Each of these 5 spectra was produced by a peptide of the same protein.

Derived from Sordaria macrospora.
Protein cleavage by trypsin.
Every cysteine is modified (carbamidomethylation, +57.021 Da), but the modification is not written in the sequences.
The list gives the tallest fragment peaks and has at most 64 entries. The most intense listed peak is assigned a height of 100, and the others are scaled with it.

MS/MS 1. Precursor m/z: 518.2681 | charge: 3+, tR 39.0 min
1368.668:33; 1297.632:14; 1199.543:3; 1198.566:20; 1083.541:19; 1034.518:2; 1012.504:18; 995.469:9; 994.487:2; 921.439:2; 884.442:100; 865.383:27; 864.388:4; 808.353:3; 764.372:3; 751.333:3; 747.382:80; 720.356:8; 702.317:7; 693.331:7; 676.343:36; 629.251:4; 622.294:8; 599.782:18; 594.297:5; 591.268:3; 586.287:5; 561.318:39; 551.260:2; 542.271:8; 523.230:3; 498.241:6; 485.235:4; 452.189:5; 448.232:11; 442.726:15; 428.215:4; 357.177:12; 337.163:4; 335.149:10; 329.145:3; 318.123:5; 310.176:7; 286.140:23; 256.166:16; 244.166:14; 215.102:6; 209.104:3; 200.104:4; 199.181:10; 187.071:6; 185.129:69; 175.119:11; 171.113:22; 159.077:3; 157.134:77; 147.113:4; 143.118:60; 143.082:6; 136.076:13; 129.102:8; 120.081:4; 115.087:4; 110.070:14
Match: LAAVDAQHADLLCR
Estimated confidence: 99%
Peak annotations: 175.119 y_1+, 335.149 y_2+, 448.232 y_3+, 561.318 y_4+, 676.343 y_5+, 747.382 y_6+, 884.442 y_7+, 442.726 y_7++, 1012.504 y_8+, 1083.541 y_9+, 542.271 y_9++, 1198.566 y_10+, 599.782 y_10++, 1297.632 y_11+, 1368.668 y_12+, 720.356 y_13++, 185.129 b_2+, 256.166 b_3+, 318.123 y_2-NH3+, 994.487 y_8-H2O+, 995.469 y_8-NH3+, 498.241 y_8-NH3++, 591.268 y_10-NH3++, 157.134 a_2+, 115.087 int(AA-CO), 143.082 int(AA), 143.118 int(AV-CO), 159.077 int(DA-CO), 171.113 int(AV), 187.071 int(DA), 200.104 int(AQ), 209.104 int(HA), 215.102 int(VD), 286.140 int(AVD), 337.163 int(AQH), 357.177 int(AAVD), 452.189 int(DAQH), 110.070 imm H

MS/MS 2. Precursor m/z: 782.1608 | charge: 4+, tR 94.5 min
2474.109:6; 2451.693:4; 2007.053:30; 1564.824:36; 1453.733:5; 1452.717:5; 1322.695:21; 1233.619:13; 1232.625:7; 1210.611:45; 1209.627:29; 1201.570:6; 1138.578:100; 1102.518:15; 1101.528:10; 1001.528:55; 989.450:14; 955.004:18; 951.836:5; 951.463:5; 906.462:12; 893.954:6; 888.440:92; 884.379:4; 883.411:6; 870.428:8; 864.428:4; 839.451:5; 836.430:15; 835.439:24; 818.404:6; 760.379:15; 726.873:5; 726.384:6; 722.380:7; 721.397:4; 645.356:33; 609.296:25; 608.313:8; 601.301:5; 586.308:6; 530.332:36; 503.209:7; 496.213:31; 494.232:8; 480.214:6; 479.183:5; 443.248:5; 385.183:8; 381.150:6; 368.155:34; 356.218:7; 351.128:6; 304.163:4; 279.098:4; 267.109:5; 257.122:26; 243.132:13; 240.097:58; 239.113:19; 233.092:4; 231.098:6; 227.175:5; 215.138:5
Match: QQQQLLNHEVTELLEIAHIQDDLLER
Estimated confidence: 99%
Peak annotations: 304.163 y_2+, 530.332 y_4+, 645.356 y_5+, 760.379 y_6+, 888.440 y_7+, 1001.528 y_8+, 1138.578 y_9+, 1209.627 y_10+, 1322.695 y_11+, 726.384 y_12++, 1564.824 y_13+, 839.451 y_14++, 2007.053 y_17+, 257.122 b_2+, 385.183 b_3+, 870.428 y_7-H2O+, 239.113 b_2-H2O+, 240.097 b_2-NH3+, 368.155 b_3-NH3+, 496.213 b_4-NH3+, 608.313 b_5-H2O+, 609.296 b_5-NH3+, 721.397 b_6-H2O+, 722.380 b_6-NH3+, 835.439 b_7-H2O+, 836.430 b_7-NH3+, 1101.528 b_9-H2O+, 1102.518 b_9-NH3+, 601.301 b_10-NH3++, 893.954 b_15-NH3++, 1232.625 b_21-NH3++, 215.138 int(EL-CO), 227.175 int(LL), 231.098 int(TE), 243.132 int(EL), 267.109 int(HE), 356.218 int(ELL), 381.150 int(NHE), 443.248 int(VTEL), 494.232 int(LNHE)

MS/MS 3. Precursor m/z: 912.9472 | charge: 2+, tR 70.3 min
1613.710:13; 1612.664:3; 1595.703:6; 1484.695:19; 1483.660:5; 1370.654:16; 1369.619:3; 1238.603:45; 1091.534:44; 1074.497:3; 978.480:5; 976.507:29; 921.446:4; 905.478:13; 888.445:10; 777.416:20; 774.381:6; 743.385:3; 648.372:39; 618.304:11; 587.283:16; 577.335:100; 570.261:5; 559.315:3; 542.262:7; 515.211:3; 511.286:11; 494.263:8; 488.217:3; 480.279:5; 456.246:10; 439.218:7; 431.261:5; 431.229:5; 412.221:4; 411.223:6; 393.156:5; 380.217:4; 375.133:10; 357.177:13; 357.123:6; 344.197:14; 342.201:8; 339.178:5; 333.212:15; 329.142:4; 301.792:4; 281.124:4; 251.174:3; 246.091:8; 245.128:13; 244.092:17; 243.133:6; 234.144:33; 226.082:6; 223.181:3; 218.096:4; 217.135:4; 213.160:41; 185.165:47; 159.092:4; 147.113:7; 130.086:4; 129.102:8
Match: VLENMFDAQEAPFVSK
Estimated confidence: 99%
Peak annotations: 147.113 y_1+, 234.144 y_2+, 333.212 y_3+, 480.279 y_4+, 577.335 y_5+, 648.372 y_6+, 777.416 y_7+, 905.478 y_8+, 976.507 y_9+, 1091.534 y_10+, 1238.603 y_11+, 213.160 b_2+, 342.201 b_3+, 456.246 b_4+, 587.283 b_5+, 129.102 y_1-H2O+, 130.086 y_1-NH3+, 559.315 y_5-H2O+, 888.445 y_8-NH3+, 1074.497 y_10-NH3+, 1595.703 y_14-NH3+, 439.218 b_4-NH3+, 570.261 b_5-NH3+, 185.165 a_2+, 217.135 int(PF-CO), 218.096 int(NM-CO), 226.082 int(EN-H2O), 243.133 int(LE), 244.092 int(EN), 245.128 int(PF), 246.091 int(NM), 329.142 int(AQE), 344.197 int(PFV), 357.123 int(ENM-H2O), 357.177 int(LEN), 375.133 int(ENM), 393.156 int(NMF), 431.229 int(PFVS), 488.217 int(LENM)

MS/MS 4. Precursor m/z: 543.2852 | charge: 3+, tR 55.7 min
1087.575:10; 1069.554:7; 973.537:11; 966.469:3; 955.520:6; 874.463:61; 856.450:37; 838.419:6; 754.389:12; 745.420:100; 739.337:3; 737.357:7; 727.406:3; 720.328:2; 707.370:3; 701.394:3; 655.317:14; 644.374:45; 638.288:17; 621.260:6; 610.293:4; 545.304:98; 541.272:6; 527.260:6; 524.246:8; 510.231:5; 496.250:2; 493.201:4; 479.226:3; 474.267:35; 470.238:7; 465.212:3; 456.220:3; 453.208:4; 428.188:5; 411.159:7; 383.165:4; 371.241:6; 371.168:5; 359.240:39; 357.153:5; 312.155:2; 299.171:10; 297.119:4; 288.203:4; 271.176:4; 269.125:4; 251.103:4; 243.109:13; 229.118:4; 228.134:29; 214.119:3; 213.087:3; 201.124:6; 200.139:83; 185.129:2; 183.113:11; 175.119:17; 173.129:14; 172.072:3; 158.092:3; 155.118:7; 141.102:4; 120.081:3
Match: NIANGANVETVADALR
Estimated confidence: 99%
Peak annotations: 175.119 y_1+, 288.203 y_2+, 359.240 y_3+, 474.267 y_4+, 545.304 y_5+, 644.374 y_6+, 745.420 y_7+, 874.463 y_8+, 973.537 y_9+, 1087.575 y_10+, 228.134 b_2+, 299.171 b_3+, 470.238 b_5+, 541.272 b_6+, 655.317 b_7+, 754.389 b_8+, 158.092 y_1-NH3+, 727.406 y_7-H2O+, 856.450 y_8-H2O+, 955.520 y_9-H2O+, 1069.554 y_10-H2O+, 453.208 b_5-NH3+, 524.246 b_6-NH3+, 638.288 b_7-NH3+, 737.357 b_8-NH3+, 966.469 b_10-H2O+, 200.139 a_2+, 271.176 a_3+, 172.072 int(NG), 173.129 int(TV-CO), 183.113 int(TV-H2O), 185.129 int(IA), 201.124 int(TV), 214.119 int(NV), 229.118 int(VE), 243.109 int(ANG), 357.153 int(NGAN)

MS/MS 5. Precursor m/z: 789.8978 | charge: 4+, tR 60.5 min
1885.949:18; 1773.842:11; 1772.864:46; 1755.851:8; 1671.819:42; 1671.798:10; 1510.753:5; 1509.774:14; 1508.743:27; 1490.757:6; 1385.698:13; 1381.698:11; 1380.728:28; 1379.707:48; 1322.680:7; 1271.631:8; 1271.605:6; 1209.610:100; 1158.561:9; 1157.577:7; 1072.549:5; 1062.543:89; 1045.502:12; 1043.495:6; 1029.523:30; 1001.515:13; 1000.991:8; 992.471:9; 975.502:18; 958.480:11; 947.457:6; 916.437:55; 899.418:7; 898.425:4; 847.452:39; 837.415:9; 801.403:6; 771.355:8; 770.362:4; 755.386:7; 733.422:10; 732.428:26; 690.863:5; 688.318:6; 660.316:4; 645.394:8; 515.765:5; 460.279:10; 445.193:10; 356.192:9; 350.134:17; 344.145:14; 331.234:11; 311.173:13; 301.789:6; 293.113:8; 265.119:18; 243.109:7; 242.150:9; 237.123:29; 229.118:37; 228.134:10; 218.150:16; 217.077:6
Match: LDDTSKQQLQNLTYEGLFSQDSGKELAK
Estimated confidence: 99%
Peak annotations: 218.150 y_2+, 331.234 y_3+, 460.279 y_4+, 645.394 y_6+, 732.428 y_7+, 847.452 y_8+, 975.502 y_9+, 1062.543 y_10+, 1209.610 y_11+, 1322.680 y_12+, 1379.707 y_13+, 1508.743 y_14+, 1671.819 y_15+, 1772.864 y_16+, 1885.949 y_17+, 229.118 b_2+, 344.145 b_3+, 445.193 b_4+, 660.316 b_6+, 916.437 b_8+, 1029.523 b_9+, 1157.577 b_10+, 1271.631 b_11+, 958.480 y_9-NH3+, 1045.502 y_10-NH3+, 1490.757 y_14-H2O+, 1755.851 y_16-NH3+, 770.362 b_7-H2O+, 771.355 b_7-NH3+, 898.425 b_8-H2O+, 899.418 b_8-NH3+, 228.134 int(NL), 237.123 int(TY-CO), 242.150 int(QL), 243.109 int(QN), 265.119 int(TY), 293.113 int(YE), 350.134 int(YEG), 356.192 int(LQN)

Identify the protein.
Non-repetitive nucleoporin (SMACR_01145, A0A8S8ZP08).

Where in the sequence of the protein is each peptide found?
LDDTSKQQLQNLTYEGLFSQDSGKELAK (822-849), NIANGANVETVADALR (859-874), LAAVDAQHADLLCR (1068-1081), QQQQLLNHEVTELLEIAHIQDDLLER (1132-1157), VLENMFDAQEAPFVSK (1328-1343).

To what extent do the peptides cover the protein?
Covered residues: 100/1440 (7%).